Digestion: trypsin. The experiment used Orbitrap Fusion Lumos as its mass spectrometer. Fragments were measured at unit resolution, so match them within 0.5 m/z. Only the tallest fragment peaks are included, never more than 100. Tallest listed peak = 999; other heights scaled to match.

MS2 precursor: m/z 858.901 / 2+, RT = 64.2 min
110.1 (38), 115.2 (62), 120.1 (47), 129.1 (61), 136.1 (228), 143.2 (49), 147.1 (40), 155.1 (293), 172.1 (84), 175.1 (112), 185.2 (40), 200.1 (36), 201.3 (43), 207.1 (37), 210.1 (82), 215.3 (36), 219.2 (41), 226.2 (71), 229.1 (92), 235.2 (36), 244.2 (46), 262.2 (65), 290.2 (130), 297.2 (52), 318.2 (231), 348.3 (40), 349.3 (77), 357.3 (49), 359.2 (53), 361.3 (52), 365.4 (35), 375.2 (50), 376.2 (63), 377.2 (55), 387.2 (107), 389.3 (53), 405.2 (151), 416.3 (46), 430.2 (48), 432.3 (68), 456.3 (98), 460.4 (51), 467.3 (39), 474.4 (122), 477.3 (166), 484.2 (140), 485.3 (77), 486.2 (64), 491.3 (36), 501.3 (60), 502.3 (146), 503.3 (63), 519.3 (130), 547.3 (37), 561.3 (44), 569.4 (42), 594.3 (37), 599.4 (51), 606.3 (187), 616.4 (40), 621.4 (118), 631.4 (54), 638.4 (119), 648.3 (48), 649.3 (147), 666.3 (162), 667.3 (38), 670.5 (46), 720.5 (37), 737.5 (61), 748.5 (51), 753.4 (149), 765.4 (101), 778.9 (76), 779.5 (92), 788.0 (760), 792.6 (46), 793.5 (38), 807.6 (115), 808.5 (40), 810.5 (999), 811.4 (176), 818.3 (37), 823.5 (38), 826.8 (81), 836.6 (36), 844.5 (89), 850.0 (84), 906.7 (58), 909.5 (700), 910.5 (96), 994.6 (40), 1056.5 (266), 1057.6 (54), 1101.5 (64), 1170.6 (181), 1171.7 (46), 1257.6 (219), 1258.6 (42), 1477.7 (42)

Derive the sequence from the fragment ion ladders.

The neutral mass calculated from the precursor m/z 858.901 and charge 2+ is 1715.787 Da.

y series (read from the C-terminus; start 19.018, water plus a proton):
y1 175.1: +156.1 = R
y2 262.2: +87.1 = S
y3 376.2: +114.0 = N
y4 477.3: +101.1 = T
y5 606.3: +129.0 = E
y6 753.4: +147.1 = F
y7 810.5: +57.1 = G
y8 909.5: +99.0 = V
y9 1056.5: +147.0 = F
y10 1170.6: +114.1 = N
y11 1257.6: +87.0 = S
y13 1477.7: +220.1 = a gap that fits G + Y (order open)
End of the y ladder to MH+: 239.1 = residues not identified by this step

Reading the b ions from the N-terminus, with a proton (1.007) as the start:
b2 143.2: +142.2 = possibly A + A
b4 297.2: +154.0 = a gap that fits G + P (order open)
b6 547.3: +250.1 = a gap that fits H + L/I, or S + Y (order open)

Given the precursor mass, the b ion at 143.2 and the y ion at 1477.7 break bonds that are 96.9 apart: P
Given the precursor mass, the b ion at 297.2 and the y ion at 1477.7 break bonds that are 57.1 apart: G
Given the precursor mass, the b ion at 297.2 and the y ion at 1257.6 break bonds that are 163.0 apart: Y

From these steps alone: <142.2>PGYSNFVGFETNSR.

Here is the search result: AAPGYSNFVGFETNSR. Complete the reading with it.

Gap 142.2 -> AA (142.074)
The peptide's calculated mass is 1715.790 Da.

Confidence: confident
Peak assignments:
mz,ion
115.2,a2
120.1,immonium F
136.1,immonium Y
143.2,b2
175.1,y1
244.2,y2-H2O
262.2,y2
297.2,b4
359.2,y3-NH3
376.2,y3
432.3,a5
477.3,y4
519.3,a6
547.3,b6
606.3,y5
753.4,y6
788.0,y14^2
810.5,y7
811.4,y7 13C
823.5,y15^2
850.0,precursor-H2O^2
909.5,y8
910.5,y8 13C
1056.5,y9
1057.6,y9 13C
1170.6,y10
1171.7,y10 13C
1257.6,y11
1258.6,y11 13C
1477.7,y13